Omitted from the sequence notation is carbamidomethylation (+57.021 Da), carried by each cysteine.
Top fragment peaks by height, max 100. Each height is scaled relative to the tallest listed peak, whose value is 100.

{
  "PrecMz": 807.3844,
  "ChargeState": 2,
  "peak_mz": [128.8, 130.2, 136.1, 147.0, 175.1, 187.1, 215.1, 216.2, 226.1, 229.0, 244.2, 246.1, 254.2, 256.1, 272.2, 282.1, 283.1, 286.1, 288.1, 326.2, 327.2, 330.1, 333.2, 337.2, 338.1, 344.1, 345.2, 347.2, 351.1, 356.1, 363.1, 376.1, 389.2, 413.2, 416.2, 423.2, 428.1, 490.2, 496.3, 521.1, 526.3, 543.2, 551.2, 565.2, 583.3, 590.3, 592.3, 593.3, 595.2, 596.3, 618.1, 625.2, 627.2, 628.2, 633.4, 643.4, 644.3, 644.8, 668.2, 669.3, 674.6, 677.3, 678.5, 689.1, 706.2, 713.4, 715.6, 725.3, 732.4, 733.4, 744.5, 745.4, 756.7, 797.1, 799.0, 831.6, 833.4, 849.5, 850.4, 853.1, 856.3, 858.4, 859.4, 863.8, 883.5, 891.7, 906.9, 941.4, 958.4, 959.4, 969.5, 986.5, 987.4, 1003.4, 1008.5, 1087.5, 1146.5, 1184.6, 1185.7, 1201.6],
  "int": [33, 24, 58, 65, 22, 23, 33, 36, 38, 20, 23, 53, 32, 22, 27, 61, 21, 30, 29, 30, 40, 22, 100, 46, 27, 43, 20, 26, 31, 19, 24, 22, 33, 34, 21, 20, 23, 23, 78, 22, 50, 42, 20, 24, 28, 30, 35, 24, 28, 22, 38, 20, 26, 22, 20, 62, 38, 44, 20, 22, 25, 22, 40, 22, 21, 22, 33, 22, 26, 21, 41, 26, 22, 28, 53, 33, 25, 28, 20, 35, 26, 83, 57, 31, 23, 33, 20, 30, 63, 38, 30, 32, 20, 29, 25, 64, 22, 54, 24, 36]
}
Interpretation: [Gln->pyro-Glu]-QAVMNTQNTFYSVK
Certainty: firm, 99%
Molecular formula: C71H108N18O23S; Calculated monoisotopic mass: 1612.7555 Da; Precursor error: -0.8 ppm; Share of listed intensity explained: 28%; Bonds covered: 11 of 13; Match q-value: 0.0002; Residues the ladder does not order: Q1-V3
Peak identities: 136.1 [imm Y] | 147.0 [y1] | 246.1 [y2] | 254.2 [a3] | 282.1 [b3] | 333.2 [y3] | 413.2 [b4] | 496.3 [y4] | 628.2 [b6] | 643.4 [y5] | 744.5 [y6] | 745.4 [y6+i] | 858.4 [y7] | 859.4 [y7+i] | 986.5 [y8] | 987.4 [y8+i] | 1087.5 [y9] | 1201.6 [y10]

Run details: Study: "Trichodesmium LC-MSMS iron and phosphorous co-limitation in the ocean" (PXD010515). organism=Trichodesmium erythraeum IMS101. Recorded for this sample: strain: IMS101. Proteins were subjected to digestion with trypsin. The spectra were recorded on Orbitrap Fusion. MS2 resolution: low (0.5 m/z tolerance).